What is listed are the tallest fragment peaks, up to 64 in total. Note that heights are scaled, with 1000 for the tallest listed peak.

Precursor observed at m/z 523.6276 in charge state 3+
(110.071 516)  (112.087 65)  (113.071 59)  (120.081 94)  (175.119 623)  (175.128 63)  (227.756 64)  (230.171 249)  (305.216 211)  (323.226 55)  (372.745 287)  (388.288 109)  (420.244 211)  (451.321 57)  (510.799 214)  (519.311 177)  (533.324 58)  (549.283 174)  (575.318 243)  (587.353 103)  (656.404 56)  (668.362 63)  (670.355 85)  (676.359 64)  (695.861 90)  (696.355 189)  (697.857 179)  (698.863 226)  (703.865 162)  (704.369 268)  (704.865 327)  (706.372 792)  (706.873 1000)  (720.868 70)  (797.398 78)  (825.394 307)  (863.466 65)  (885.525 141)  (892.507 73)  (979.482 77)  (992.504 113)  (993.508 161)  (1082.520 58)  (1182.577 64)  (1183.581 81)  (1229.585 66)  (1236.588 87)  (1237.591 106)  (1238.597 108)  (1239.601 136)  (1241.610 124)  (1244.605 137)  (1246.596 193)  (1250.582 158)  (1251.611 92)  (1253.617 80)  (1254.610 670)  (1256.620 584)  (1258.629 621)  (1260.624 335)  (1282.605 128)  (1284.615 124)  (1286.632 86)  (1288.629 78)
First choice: (tmtpro)-DEFEHK(tmtpro)R
Chance of being right: 0.95
Chemical formula: C57[13C]14H111N15[15N]4O20
Calculated monoisotopic mass: 1567.8604 Da
Explained intensity: 27%
Bonds covered: 5 of 6
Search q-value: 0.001
Source protein: Heat shock 70 kDa protein 1A (HSPA1A, P0DMV8)
Taxon: Homo sapiens
Residues the ladder does not order: H5-K6
Fragment matches:
| m/z | ion |
|---|---|
| 110.071 | imm. H |
| 112.087 | imm. R-NH3 |
| 120.081 | imm. F |
| 175.119 | y1 |
| 305.216 | tag ion |
| 372.745 | y3^2 |
| 420.244 | b1 |
| 510.799 | y5^2 |
| 549.283 | b2 |
| 575.318 | y6^2 |
| 668.362 | a3 |
| 696.355 | b3 |
| 797.398 | a4 |
| 825.394 | b4 |

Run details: Sample species: Homo sapiens. Recorded for this sample: material: cells. The peptides come from proteins digested with trypsin. MS2 fragmentation method: HCD.